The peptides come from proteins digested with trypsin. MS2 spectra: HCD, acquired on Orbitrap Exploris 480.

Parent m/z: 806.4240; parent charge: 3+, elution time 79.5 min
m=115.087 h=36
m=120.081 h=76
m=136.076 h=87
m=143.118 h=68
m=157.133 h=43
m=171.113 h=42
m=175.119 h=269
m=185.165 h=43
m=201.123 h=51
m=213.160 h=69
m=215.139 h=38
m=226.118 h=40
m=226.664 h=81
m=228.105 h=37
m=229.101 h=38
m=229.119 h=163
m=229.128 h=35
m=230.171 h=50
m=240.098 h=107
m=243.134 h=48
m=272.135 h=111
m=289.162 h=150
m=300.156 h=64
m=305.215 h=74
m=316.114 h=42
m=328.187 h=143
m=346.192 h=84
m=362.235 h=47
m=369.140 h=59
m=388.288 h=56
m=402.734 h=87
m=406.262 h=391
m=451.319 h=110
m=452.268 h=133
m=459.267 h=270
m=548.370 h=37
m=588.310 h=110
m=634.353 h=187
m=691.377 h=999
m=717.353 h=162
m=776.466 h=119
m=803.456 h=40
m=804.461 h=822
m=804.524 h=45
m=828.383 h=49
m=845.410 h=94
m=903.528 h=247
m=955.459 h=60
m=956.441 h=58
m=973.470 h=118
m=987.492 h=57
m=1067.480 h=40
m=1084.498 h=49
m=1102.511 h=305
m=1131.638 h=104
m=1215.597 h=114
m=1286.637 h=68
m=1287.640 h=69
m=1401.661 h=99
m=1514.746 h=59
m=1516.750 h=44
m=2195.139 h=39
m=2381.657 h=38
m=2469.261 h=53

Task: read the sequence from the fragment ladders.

The neutral mass calculated from the precursor m/z 806.4240 and charge 3+ is 2416.250 Da.

We read the y series from the C-terminus, starting from water plus a proton (19.018):
y1 175.119: +156.101 = R
y2 289.162: +114.043 = N
y4 459.267: +170.105 = maybe A + V, or G + L/I; order not shown
y5 588.310: +129.043 = E
y6 717.353: +129.043 = E
y7 845.410: +128.057 = Q
y8 973.470: +128.060 = Q
y9 1102.511: +129.041 = E
y10 1215.597: +113.086 = L/I
y11 1286.637: +71.040 = A
y12 1401.661: +115.024 = D
y13 1514.746: +113.085 = L/I
From the end of the y ladder to the whole peptide (MH+): 902.51 = an open gap

Stepping through the b ions from the N-terminus, beginning from a proton (1.007):
b1 406.262: +405.255 = T with the terminal +304.21
b3 634.353: +228.091 = maybe M + P, or N + N; order not shown
b4 691.377: +57.024 = G
b5 804.461: +113.084 = L/I
b6 903.528: +99.067 = V
b8 1131.638: +228.110 = maybe D + L/I, or E + V, or M + P; order not shown

These singly charged ions give only part of the sequence: [TMTpro]-T<gap 228.091>GLVLDALEQQEE<gap 170.105>NR. Any L could be I.

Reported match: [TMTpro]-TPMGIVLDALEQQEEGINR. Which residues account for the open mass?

PM weighs 228.093, for the gap of 228.091.
GI weighs 170.106, for the gap of 170.105.
Calculated mass 2416.259 Da; observed 2416.250 Da.

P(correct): 0.99
Peaks accounted for:
GI-CO internal 143.118
GI internal 171.113
y1 175.119
IV-CO internal 185.165
LD-CO internal 201.123
IV internal 213.160
LE-CO internal 215.139
PM internal 229.101
LD internal 229.119
LE internal 243.134
y2-NH3 272.135
y2 289.162
LDA internal 300.156
intact tag 305.215
EEG internal 316.114
VLD internal 328.187
b1 406.262
y4 459.267
y5 588.310
b3 634.353
b4 691.377
y6 717.353
a5 776.466
b5 804.461
y7-NH3 828.383
y7 845.410
b6 903.528
y8-H2O 955.459
y8-NH3 956.441
y8 973.470
y9-H2O 1084.498
y9 1102.511
b8 1131.638
y10 1215.597
y11 1286.637
y11 M+1 1287.640
y12 1401.661
y13 1514.746